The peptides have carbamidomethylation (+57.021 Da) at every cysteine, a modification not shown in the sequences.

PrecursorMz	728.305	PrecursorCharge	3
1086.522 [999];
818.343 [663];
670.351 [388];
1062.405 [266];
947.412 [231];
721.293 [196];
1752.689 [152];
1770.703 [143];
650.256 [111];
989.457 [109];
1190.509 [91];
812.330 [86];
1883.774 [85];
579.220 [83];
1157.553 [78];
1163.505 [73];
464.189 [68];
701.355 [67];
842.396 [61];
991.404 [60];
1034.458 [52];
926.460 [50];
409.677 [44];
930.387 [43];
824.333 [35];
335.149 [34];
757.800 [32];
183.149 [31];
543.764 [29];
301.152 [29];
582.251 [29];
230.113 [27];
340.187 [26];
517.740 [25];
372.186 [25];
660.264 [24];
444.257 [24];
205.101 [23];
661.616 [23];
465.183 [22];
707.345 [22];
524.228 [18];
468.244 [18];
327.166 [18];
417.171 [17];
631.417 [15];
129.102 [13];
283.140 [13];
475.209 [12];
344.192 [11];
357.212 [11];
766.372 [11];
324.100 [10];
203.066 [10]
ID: SDPLEQYCKDEPAADECR (0.99)
Mods: only the fixed ones
Chemical formula: C88H135N25O36S2
Theoretical neutral mass: 2181.8943 Da
Explained intensity: 43%
Bond coverage: 11 of 17
Taxon: Chlamydomonas reinhardtii
Residues the ladder does not order: S1-D2, E5-C8, D10-E11, C17-R18
Annotated peaks:
203.066: b2
324.100: internal-YC
335.149: y2
340.187: internal-PLE
409.677: y7²⁺
464.189: y3
468.244: internal-PLEQ
579.220: y4
650.256: y5
721.293: y6
812.330: y13-H2O²⁺
818.343: y7
1062.405: y9
1190.509: y10
1752.689: y14-H2O
1770.703: y14
1883.774: y15

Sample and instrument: The material is from Chlamydomonas reinhardtii. Sample conditions: material: cells, membrane-enriched pellet; treatment: control (UV-B blocked); time: 16 h; medium: High Salt Medium. The digestion used trypsin. Instrument used: Q Exactive HF.